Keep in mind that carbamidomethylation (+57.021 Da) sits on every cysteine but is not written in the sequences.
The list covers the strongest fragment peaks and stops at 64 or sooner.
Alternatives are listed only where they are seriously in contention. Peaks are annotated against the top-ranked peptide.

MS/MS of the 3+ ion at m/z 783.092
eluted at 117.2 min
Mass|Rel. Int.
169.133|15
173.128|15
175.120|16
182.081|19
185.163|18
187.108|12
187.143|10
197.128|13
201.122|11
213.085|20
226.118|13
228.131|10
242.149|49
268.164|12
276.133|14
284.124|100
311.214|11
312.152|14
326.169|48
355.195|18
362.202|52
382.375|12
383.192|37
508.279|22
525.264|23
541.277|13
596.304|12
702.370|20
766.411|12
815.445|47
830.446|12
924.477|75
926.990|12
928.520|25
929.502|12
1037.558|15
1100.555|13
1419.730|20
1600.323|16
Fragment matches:
m/z 362.202: y3
m/z 525.264: y4
m/z 766.411: y6
m/z 924.477: y8
m/z 1037.558: y9
m/z 1419.730: y13
m/z 929.502: y17++
m/z 242.149: b2
m/z 815.445: b7
m/z 928.520: b8
m/z 284.124: int(PAD)
m/z 326.169: int(PDL)
m/z 383.192: int(PADV)
Proposed sequence: IQFTPDLLPADVIGTQIYSQK
Confidence in the match: 0.99
Alternative assignments: none
Modifications: none | Calculated monoisotopic mass: 2346.2471 Da | Share of listed intensity explained: 58% | Bond coverage: 9 of 20 | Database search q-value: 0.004 | Neutral mass: 2346.254 Da

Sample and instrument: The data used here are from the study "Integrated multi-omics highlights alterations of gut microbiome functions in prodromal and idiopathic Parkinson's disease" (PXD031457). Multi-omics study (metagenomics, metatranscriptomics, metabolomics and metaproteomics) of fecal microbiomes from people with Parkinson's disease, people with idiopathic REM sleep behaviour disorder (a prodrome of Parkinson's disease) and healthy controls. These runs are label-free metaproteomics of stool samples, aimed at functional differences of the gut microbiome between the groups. Cleavage enzyme: trypsin. What were the spectra measured on? Q Exactive HF.